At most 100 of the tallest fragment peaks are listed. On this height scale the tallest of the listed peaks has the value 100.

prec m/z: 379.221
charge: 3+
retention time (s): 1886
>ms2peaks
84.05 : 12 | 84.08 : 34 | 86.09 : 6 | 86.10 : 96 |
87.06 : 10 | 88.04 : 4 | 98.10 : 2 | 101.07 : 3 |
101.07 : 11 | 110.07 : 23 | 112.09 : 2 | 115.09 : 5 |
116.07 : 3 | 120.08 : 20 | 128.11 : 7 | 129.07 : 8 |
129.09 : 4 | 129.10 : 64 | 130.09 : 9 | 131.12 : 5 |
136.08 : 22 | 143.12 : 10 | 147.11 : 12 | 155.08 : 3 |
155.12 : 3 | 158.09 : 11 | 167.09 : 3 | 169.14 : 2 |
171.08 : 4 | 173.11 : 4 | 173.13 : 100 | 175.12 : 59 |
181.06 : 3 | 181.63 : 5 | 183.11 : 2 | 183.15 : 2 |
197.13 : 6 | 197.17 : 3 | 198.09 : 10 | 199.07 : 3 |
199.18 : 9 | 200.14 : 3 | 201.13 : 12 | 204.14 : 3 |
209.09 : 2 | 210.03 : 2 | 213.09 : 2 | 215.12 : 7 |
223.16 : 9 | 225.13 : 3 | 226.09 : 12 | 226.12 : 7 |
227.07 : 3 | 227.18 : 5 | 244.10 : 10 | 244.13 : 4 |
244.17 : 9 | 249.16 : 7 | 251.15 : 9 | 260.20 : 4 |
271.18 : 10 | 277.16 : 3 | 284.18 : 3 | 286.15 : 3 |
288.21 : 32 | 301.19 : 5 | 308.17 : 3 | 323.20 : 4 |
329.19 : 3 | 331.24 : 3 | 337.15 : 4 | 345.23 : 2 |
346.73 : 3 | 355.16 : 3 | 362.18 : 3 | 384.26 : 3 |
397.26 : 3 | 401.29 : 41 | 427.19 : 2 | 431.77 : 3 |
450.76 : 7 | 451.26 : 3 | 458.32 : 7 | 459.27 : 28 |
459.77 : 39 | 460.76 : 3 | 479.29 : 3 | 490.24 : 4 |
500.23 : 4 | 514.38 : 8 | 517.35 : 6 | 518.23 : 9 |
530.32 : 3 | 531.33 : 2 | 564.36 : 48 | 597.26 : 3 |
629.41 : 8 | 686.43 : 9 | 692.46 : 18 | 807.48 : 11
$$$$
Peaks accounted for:
175.12,y1
288.21,y2
401.29,y3
564.36,y4
692.46,y5
346.73,y5++
807.48,y6
201.13,b2
329.19,b3
158.09,y1-NH3
271.18,y2-NH3
384.26,y3-NH3
459.27,y7-H2O++
459.77,y7-NH3++
183.11,b2-H2O
427.19,b4-NH3
173.13,a2
301.19,a3
199.18,internal-LL-CO
227.18,internal-LL
244.10,internal-QD
244.13,internal-DK
249.16,internal-YL-CO
277.16,internal-YL
84.05,immonium Q-NH3
84.08,immonium K-NH3
86.10,immonium L/I
88.04,immonium D
101.07,immonium Q
112.09,immonium R-NH3
136.08,immonium Y
Peptide: SLQDKYLLR - near certain
Matched intensity: 60%
Backbone bonds with an ion: 7 of 8
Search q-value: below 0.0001
Source protein: Deubiquitinating protein VCPIP1 (Vcpip1, Q8CDG3)
Location: 403-411
Observed mass: 1134.641 Da

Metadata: Source species: Mus musculus. Conditions of this sample: material: keratinocytes; genotype: Cre-inducible TurboID-MAP3K1 transgenic. The protein sample was treated with trypsin for digestion. The instrument was Orbitrap Eclipse, and the fragmentation method was HCD.